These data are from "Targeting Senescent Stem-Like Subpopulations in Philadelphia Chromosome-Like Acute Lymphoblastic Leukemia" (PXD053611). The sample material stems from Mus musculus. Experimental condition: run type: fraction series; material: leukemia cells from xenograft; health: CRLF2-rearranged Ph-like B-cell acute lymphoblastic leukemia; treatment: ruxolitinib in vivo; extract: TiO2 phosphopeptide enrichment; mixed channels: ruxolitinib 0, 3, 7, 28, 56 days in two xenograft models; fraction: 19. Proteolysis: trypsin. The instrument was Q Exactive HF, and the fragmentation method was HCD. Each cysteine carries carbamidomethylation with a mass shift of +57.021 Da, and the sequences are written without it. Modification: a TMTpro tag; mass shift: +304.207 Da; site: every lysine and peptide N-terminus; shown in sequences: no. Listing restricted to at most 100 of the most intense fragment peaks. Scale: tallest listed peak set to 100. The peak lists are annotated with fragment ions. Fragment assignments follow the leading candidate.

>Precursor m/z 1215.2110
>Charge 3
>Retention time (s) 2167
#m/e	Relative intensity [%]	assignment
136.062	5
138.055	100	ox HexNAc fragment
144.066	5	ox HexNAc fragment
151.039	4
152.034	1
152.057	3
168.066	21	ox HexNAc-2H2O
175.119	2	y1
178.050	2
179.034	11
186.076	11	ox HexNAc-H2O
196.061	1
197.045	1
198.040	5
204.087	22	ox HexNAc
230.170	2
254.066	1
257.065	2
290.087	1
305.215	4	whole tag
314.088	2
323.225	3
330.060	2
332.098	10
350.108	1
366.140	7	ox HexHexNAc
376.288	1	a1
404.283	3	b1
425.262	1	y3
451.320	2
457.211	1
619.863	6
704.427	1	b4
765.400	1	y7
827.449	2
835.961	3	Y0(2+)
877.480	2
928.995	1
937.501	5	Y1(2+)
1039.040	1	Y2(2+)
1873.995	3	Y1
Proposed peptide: VVNSTTGPGEHLR, glycosylated (about 1972 Da of glycan, composition uncertain), taking the precursor as the M+1 isotope peak 90%
Measured neutral mass: 3642.611 Da